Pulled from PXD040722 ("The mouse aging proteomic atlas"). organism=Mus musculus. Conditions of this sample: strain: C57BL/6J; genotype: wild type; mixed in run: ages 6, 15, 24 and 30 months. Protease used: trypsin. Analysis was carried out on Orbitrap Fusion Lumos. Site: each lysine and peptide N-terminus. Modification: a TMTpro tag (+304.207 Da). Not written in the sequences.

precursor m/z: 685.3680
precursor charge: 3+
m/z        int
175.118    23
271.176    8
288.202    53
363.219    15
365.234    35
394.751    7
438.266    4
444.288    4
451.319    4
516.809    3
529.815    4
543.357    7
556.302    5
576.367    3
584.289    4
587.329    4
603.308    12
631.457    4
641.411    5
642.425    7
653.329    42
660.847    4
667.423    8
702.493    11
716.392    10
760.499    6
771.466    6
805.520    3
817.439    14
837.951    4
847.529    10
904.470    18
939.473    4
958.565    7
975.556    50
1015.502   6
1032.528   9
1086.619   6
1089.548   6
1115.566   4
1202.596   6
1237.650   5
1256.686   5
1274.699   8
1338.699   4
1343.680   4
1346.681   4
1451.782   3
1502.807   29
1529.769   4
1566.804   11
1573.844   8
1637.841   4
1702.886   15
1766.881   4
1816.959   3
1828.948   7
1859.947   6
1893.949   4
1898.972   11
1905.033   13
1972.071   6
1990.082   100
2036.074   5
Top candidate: RVVESM[+15.9949]QSTLDAEIR
Posterior probability: 0.99
PTMs: oxidation on M6; Share of listed intensity explained: 44%; Precursor neutral mass: 2053.082 Da; Termini: one end was not made by the enzyme
Fragment annotation:
* 175.118 = y1
* 271.176 = y2-NH3
* 288.202 = y2
* 394.751 = b4++
* 438.266 = b5++
* 543.357 = b2-NH3
* 603.308 = y5
* 631.457 = a3
* 642.425 = b3-NH3
* 660.847 = b9-H2O++
* 716.392 = y6
* 771.466 = b4-NH3
* 817.439 = y7
* 904.470 = y8
* 958.565 = b6-CH4SO
* 1015.502 = y9-NH3
* 1032.528 = y9
* 1086.619 = b7-CH4SO
* 1115.566 = y10-CH4SO
* 1202.596 = y11-CH4SO
* 1237.650 = b8
* 1274.699 = b9-CH4SO
* 1338.699 = b9
* 1451.782 = b10
* 1502.807 = b11-CH4SO
* 1529.769 = y14-CH4SO
* 1566.804 = b11
* 1573.844 = b12-CH4SO
* 1637.841 = b12
* 1702.886 = b13-CH4SO
* 1766.881 = b13